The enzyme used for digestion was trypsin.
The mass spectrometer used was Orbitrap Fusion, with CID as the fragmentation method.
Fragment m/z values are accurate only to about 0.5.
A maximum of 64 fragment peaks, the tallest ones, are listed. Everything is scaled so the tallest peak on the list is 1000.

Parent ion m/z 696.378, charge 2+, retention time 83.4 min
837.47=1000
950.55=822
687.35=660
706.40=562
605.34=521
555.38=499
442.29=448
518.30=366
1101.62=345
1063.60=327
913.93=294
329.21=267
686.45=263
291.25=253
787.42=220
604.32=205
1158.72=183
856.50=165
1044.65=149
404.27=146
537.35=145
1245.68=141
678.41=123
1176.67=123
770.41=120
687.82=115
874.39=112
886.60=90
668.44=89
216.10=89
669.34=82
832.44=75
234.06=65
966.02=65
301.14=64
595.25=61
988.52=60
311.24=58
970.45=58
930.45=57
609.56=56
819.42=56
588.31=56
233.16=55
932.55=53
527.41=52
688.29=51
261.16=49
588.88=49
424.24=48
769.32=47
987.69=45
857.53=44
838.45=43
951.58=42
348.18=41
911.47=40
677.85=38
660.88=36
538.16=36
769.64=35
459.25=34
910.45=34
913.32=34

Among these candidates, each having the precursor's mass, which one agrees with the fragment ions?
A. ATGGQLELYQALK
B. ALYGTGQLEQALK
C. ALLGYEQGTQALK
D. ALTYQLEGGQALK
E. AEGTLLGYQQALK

Best fit: B

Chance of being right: 98%
Peak identities: 348.18: b3, 442.29: y4-NH3, 459.25: y4, 588.31: y5, 604.32: y11++, 660.88: y12++, 687.35: precursor-H2O++, 787.42: b8-NH3, 886.60: y8, 970.45: y9-NH3, 987.69: y9, 1044.65: y10, 1245.68: b12